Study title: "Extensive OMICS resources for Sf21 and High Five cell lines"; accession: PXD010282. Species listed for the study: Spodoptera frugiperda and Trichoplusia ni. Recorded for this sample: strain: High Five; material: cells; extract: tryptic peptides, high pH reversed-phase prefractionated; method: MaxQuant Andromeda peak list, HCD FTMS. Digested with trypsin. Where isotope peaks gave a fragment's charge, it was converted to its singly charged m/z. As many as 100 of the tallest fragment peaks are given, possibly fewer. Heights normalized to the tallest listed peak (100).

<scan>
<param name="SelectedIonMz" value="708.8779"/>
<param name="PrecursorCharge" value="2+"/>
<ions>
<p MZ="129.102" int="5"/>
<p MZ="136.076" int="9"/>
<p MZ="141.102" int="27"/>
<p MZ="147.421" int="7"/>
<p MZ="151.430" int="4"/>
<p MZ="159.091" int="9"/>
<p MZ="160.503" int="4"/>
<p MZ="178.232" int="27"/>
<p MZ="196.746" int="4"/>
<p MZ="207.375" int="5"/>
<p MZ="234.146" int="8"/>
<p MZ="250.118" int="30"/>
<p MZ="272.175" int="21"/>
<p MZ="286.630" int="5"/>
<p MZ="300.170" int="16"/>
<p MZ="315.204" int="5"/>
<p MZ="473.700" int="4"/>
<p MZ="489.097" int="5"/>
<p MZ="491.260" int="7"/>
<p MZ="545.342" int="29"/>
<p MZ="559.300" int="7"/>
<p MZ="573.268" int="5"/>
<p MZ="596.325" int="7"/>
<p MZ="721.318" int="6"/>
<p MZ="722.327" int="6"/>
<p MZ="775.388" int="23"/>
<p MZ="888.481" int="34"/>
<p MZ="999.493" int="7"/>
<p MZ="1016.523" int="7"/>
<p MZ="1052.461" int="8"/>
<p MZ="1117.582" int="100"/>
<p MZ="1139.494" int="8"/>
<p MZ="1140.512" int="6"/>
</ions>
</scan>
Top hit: IWTQIDDIREK (prob. 99%)
Mods: none | Molecular formula: C63H101N17O20 | Theoretical neutral mass: 1415.7409 Da | Bond coverage: 5 of 10 | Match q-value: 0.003 | Precursor neutral mass: 1415.741 Da | Order taken from the database: I1-W2, I8-K11
Annotation:
129.102,y1-H2O
159.091,immonium W
272.175,a2
300.170,b2
545.342,y4
559.300,y9(2+)
775.388,y6
888.481,y7
999.493,y8-NH3
1016.523,y8
1117.582,y9